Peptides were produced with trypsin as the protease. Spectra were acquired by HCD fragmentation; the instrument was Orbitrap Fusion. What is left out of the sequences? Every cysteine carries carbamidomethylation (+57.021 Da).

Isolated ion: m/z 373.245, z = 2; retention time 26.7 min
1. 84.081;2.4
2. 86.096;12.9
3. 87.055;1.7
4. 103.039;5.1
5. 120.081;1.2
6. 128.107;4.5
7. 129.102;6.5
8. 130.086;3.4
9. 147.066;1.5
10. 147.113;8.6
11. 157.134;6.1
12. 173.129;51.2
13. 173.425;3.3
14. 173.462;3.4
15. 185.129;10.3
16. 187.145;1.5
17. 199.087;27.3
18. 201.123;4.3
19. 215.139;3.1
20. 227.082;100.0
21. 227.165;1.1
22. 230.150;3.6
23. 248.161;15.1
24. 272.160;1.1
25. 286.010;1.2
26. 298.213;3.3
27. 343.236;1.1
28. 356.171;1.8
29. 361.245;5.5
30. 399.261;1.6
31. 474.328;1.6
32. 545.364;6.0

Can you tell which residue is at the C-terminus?
Lysine (K).

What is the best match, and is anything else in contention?
SIALLTK
P(correct): 0.99

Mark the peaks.
K-NH3 immonium: 84.081
L/I immonium: 86.096
y1-H2O+: 129.102
y1-NH3+: 130.086
y1+: 147.113
a2+: 173.129
b2+: 201.123
y2-H2O+: 230.150
y2+: 248.161
b3+: 272.160
int(IAL): 298.213
y3-H2O+: 343.236
y3+: 361.245
int(ALLT): 399.261
y4+: 474.328
y5+: 545.364

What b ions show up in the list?
b2 and b3.